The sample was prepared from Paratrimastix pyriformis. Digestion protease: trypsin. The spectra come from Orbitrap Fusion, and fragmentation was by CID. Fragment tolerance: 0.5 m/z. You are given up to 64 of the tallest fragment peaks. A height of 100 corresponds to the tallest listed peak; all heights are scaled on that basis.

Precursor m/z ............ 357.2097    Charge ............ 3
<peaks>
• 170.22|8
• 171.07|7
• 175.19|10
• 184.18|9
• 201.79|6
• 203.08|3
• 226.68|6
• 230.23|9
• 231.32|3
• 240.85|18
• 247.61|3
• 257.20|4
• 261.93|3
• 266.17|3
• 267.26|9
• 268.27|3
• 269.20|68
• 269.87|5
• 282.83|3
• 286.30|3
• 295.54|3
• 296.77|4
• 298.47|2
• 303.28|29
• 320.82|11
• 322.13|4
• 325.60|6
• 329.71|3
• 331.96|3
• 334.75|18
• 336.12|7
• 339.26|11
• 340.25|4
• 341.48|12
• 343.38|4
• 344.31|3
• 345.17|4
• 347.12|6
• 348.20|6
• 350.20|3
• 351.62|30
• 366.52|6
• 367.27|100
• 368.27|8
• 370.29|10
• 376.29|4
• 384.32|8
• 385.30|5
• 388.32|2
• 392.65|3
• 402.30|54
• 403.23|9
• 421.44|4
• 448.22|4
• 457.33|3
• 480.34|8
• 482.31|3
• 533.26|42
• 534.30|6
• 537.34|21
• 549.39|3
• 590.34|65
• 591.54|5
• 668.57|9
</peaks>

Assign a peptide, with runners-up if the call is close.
{"(+229.16)-HLGMVQR": "high"}

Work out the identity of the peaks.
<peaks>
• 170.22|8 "?"
• 171.07|7 "?"
• 175.19|10 "y1"
• 184.18|9 "b1²⁺"
• 201.79|6 "?"
• 203.08|3 "?"
• 226.68|6 "?"
• 230.23|9 "?"
• 231.32|3 "?"
• 240.85|18 "b2²⁺"
• 247.61|3 "?"
• 257.20|4 "?"
• 261.93|3 "?"
• 266.17|3 "?"
• 267.26|9 "y4²⁺"
• 268.27|3 "?"
• 269.20|68 "b3²⁺"
• 269.87|5 "?"
• 282.83|3 "?"
• 286.30|3 "?"
• 295.54|3 "?"
• 296.77|4 "?"
• 298.47|2 "?"
• 303.28|29 "y2"
• 320.82|11 "?"
• 322.13|4 "?"
• 325.60|6 "?"
• 329.71|3 "?"
• 331.96|3 "?"
• 334.75|18 "b4²⁺"
• 336.12|7 "?"
• 339.26|11 "a1"
• 340.25|4 "?"
• 341.48|12 "?"
• 343.38|4 "?"
• 344.31|3 "?"
• 345.17|4 "?"
• 347.12|6 "?"
• 348.20|6 "?"
• 350.20|3 "?"
• 351.62|30 "?"
• 366.52|6 "?"
• 367.27|100 "b1"
• 368.27|8 "b1 13C"
• 370.29|10 "?"
• 376.29|4 "?"
• 384.32|8 "b5²⁺ or y3-H2O"
• 385.30|5 "?"
• 388.32|2 "?"
• 392.65|3 "?"
• 402.30|54 "y3"
• 403.23|9 "y3 13C"
• 421.44|4 "?"
• 448.22|4 "?"
• 457.33|3 "?"
• 480.34|8 "b2"
• 482.31|3 "?"
• 533.26|42 "y4"
• 534.30|6 "y4 13C"
• 537.34|21 "b3"
• 549.39|3 "?"
• 590.34|65 "y5"
• 591.54|5 "?"
• 668.57|9 "?"
</peaks>